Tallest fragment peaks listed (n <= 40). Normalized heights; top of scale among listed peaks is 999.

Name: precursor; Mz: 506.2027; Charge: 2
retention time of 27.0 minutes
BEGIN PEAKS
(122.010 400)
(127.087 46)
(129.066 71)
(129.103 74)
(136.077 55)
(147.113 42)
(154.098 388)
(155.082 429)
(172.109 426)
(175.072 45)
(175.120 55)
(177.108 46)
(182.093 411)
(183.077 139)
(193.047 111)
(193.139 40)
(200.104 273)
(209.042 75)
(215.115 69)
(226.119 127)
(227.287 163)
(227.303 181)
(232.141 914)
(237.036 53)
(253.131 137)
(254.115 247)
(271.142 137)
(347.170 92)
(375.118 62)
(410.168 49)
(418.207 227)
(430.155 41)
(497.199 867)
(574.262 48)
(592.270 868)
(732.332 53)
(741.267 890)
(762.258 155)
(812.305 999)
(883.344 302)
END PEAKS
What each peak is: [(175.120, "y1 +R"), (232.141, "y2 +G"), (347.170, "y3 +D"), (418.207, "y4 +A"), (592.270, "y6 +SS"), (741.267, "y7 +C[Methylthio]"), (812.305, "y8 +A"), (883.344, "y9 +A"), (200.104, "b2 +QA"), (271.142, "b3 +A"), (215.115, "y2-NH3"), (574.262, "y6-H2O"), (182.093, "b2-H2O"), (183.077, "b2-NH3"), (253.131, "b3-H2O"), (254.115, "b3-NH3"), (762.258, "b8-H2O"), (172.109, "a2"), (497.199, "prec-H2O 2+"), (175.072, "internal SS"), (209.042, "internal C[Methylthio]S-CO"), (237.036, "internal C[Methylthio]S")]
Candidate sequences:
1. QAAC[Methylthio]SSADGR - very high, 99%
PTMs: methylthio (MMTS) blocking on C4
Molecular formula: C36H62N14O16S2
Share of listed intensity explained: 76%
Bond coverage: 8 of 9
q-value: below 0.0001
Neutral mass: 1010.391 Da
Order taken from the database: none

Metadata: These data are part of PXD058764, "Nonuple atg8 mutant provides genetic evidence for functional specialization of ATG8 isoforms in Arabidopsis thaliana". Sample species: Arabidopsis thaliana. The study tests whether the nine ATG8 isoforms of Arabidopsis thaliana have specialised functions, using a nonuple atg8 mutant complemented with single isoforms. Proximity labelling proteomics (TurboID fused to ATG8A or ATG8H, with TurboID alone as control) in seedlings under nitrogen starvation or control medium identifies isoform-specific interactors. Sample conditions: strain: Col-0; material: seedlings, 7-day-old; extract: streptavidin pull-down of biotinylated proteins, on-bead trypsin digest. Protease used: trypsin. Setup: Orbitrap Exploris 480, HCD.